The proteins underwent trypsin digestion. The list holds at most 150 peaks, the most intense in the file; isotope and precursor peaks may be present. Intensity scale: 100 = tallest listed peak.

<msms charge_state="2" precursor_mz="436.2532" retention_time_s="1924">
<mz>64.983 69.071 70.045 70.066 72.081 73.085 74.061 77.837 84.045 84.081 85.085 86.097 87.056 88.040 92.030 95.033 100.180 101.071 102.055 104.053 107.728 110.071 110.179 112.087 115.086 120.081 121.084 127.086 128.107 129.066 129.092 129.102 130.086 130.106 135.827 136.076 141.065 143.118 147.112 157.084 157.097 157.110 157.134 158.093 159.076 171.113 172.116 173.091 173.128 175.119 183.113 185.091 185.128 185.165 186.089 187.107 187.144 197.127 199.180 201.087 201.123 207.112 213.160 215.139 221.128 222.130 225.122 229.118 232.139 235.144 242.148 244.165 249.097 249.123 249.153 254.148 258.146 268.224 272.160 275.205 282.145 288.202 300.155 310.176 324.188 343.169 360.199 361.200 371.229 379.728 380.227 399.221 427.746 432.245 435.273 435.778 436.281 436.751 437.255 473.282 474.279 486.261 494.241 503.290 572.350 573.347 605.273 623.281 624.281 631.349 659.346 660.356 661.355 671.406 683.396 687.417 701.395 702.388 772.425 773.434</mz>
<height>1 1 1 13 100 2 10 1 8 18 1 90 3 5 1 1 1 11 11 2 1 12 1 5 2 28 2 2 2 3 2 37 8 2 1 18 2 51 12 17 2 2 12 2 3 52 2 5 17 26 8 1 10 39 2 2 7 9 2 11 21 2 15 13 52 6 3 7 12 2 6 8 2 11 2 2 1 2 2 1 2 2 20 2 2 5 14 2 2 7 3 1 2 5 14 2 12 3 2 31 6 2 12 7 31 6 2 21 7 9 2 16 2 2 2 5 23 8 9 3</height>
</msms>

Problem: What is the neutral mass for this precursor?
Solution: The value is 870.492 Da, the product of (m/z − 1.00728) and 2.

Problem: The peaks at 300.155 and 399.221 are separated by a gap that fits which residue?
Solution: Here the gap is 99.066, a match for valine (V) with its residue mass of 99.068.

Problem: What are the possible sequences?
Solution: VAEVLQGR
Confidence: almost certain, 99%

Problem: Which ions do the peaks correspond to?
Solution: immonium V 72.081 | immonium V iso1 73.085 | immonium E-H2O 84.045 | immonium L/I 86.097 | immonium Q 101.071 | immonium E 102.055 | immonium R-NH3 112.087 | a(2) 143.118 | y(1)-H2O 157.110 | y(1)-NH3 158.093 | b(2) 171.113 | b(2) iso1 172.116 | internal-AE-CO 173.091 | y(1) 175.119 | internal-VL-CO 185.165 | internal-QG 186.089 | internal-AE 201.087 | internal-EV-CO 201.123 | internal-VL 213.160 | internal-EV 229.118 | y(2) 232.139 | internal-LQ 242.148 | a(3) 272.160 | b(3)-H2O 282.145 | b(3) 300.155 | y(3)-NH3 343.169 | y(3) 360.199 | y(3) iso1 361.200 | a(4) 371.229 | b(4) 399.221 | y(4) 473.282 | y(5) 572.350 | y(6) 701.395 | y(7) 772.425 | y(7) iso1 773.434

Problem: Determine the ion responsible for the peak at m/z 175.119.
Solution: m/z 175.119 corresponds to y(1), i.e. the last residue (R), charge 1+.

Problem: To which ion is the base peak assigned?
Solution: Identity of m/z 72.081: immonium V - the immonium ion of valine.

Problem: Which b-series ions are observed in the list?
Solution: b2, b3 and b4.

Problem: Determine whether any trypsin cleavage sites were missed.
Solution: No missed cleavages.